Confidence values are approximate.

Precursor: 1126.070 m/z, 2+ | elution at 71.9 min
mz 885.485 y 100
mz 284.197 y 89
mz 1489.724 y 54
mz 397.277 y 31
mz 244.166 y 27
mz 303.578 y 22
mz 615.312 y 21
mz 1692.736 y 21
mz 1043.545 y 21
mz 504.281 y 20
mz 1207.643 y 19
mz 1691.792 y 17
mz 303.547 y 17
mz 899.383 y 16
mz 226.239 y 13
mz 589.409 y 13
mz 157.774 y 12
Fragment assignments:
  885.49 y8
  284.20 b3
  1489.72 y14
  397.28 b4
  244.17 y2
  615.31 y5-17
  1043.55 y10
  504.28 y4
  1691.79 y16
Call: GIILYSDPADYSAPGVQPYPK
ID confidence: fairly confident
Modifications: none; Formula: C105H155N23O32; Monoisotopic mass: 2250.1208 Da; Bond coverage: 8 of 20

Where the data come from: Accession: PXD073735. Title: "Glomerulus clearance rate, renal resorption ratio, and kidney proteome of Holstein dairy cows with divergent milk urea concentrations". Taxonomy: Bos taurus. Sample details: strain: German Holstein; material: kidney cortex and medulla; medium: total mixed ration, 15% crude protein. Proteins were subjected to digestion with trypsin. Run on Q Exactive HF.